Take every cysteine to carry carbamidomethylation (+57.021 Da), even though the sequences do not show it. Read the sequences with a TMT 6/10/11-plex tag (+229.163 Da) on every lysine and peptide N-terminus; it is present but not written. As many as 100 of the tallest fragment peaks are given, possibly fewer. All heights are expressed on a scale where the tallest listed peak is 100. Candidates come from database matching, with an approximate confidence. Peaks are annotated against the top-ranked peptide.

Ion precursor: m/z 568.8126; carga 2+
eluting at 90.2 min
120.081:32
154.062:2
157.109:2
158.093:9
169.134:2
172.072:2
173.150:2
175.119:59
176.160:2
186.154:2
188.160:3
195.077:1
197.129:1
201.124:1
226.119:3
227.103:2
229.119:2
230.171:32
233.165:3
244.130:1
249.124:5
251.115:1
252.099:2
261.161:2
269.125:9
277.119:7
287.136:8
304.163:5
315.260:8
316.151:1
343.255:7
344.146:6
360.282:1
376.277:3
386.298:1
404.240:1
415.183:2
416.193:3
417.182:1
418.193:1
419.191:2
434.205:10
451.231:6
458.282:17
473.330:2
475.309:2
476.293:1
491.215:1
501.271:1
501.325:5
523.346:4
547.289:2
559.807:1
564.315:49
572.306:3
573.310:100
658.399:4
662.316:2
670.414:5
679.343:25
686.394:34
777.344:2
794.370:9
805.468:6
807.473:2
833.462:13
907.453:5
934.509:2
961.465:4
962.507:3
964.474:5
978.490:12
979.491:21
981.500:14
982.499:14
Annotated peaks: 175.119 (y1+ +R), 304.163 (y2+ +E), 451.231 (y3+ +F), 564.315 (y4+ +I), 679.343 (y5+ +D), 794.370 (y6+ +D), 343.255 (b1+ +I), 458.282 (b2+ +D), 573.310 (b3+ +D), 686.394 (b4+ +I), 833.462 (b5+ +F), 962.507 (b6+ +E), 157.109 (y1-H2O+), 158.093 (y1-NH3+), 287.136 (y2-NH3+), 434.205 (y3-NH3+), 547.289 (y4-NH3+), 662.316 (y5-NH3+), 777.344 (y6-NH3+), 315.260 (a1+), 658.399 (a4+), 805.468 (a5+), 934.509 (a6+), 559.807 (precursor-H2O++), 201.124 (int(DI-CO)), 229.119 (int(DI)), 233.165 (int(IF-CO)), 249.124 (int(FE-CO)), 261.161 (int(IF)), 277.119 (int(FE)), 344.146 (int(DDI)), 491.215 (int(DDIF)), 120.081 (immonium F), 230.171 (whole tag)
Proposed peptide: IDDIFER
Match confidence: 65%
Runners-up: IDDLFER [30%]
Leucine and isoleucine cannot be told apart here.
Neutral mass: 1135.611 Da

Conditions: The sample was prepared from Mus musculus. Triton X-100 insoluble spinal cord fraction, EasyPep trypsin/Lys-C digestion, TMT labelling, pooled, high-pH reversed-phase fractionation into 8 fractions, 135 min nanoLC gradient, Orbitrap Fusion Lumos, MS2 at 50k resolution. The sample: material: spinal cord, Triton X-100 insoluble fraction; extract: 0.5% Triton X-100 insoluble fraction. Proteins were subjected to digestion with trypsin. Measured on Orbitrap Fusion Lumos.